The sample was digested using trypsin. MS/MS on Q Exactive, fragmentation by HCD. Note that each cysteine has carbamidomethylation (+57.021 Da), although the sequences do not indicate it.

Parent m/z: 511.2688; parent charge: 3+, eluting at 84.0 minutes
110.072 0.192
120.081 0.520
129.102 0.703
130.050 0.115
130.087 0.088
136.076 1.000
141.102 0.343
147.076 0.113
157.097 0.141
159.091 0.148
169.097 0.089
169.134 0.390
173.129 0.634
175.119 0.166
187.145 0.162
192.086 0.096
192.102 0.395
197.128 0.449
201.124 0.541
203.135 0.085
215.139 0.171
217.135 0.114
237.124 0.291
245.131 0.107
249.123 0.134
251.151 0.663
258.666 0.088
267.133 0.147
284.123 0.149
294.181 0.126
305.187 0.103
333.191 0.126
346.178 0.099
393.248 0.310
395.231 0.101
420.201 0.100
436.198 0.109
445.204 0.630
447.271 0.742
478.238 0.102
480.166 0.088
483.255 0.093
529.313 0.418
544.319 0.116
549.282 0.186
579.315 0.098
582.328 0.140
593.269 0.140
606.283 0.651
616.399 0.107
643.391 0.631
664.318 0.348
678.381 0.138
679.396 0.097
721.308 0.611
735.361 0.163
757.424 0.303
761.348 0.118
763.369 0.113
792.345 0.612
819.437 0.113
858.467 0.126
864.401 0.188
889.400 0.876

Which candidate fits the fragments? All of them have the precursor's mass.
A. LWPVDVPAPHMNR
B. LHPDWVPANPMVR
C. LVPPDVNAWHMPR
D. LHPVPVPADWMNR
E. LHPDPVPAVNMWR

Option D: LHPVPVPADWMNR.

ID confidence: confident, 99%
Peak assignments:
m/z 110.07: imm H
m/z 159.09: imm W
m/z 175.12: y1
m/z 251.15: b2
m/z 284.12: PAD internal
m/z 294.18: PVP internal
m/z 393.25: PVPV internal
m/z 420.20: y3
m/z 436.20: y7-H2O++
m/z 445.20: y7++
m/z 447.27: b4
m/z 544.32: b5
m/z 606.28: y4
m/z 643.39: b6
m/z 721.31: y5
m/z 792.35: y6
m/z 889.40: y7